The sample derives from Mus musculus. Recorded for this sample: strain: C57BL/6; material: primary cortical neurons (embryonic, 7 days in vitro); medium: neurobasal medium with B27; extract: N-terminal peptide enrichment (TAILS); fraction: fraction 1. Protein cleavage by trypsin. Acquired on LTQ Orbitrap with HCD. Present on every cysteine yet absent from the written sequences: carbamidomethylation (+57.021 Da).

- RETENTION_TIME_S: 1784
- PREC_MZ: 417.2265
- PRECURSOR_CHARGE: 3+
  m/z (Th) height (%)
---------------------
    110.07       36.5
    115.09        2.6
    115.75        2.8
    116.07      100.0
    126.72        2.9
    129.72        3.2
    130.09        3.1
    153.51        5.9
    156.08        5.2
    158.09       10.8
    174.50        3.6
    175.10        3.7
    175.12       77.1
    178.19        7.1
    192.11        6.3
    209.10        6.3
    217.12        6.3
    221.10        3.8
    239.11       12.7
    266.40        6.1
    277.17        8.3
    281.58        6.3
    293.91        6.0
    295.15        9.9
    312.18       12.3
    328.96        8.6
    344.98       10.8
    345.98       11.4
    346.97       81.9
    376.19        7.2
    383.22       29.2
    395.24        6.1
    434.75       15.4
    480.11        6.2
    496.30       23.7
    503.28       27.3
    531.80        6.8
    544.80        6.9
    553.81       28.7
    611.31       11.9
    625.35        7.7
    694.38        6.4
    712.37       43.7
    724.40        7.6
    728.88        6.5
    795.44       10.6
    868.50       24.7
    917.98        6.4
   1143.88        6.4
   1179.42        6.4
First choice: [Dimethyl]-DTHK[Dimethyl]SEIAHR
ID confidence: 0.90
Error: +0.1 ppm
From protein: Albumin (ALB, P02769)
Position in protein: 25-34
Organism: Bos taurus
Order not shown by the fragments: none
Marked peaks:
immonium H: 110.07
a1: 116.07
y1-NH3: 158.09
y1: 175.12
y3++: 192.11
AH internal: 209.10
a2: 217.12
TH internal: 239.11
y2-NH3: 295.15
y2: 312.18
y3: 383.22
THK[Dimethyl] internal: 395.24
y7++: 434.75
y4: 496.30
y8++: 503.28
y9-H2O++: 544.80
y9++: 553.81
y5: 625.35
y6: 712.37
y7: 868.50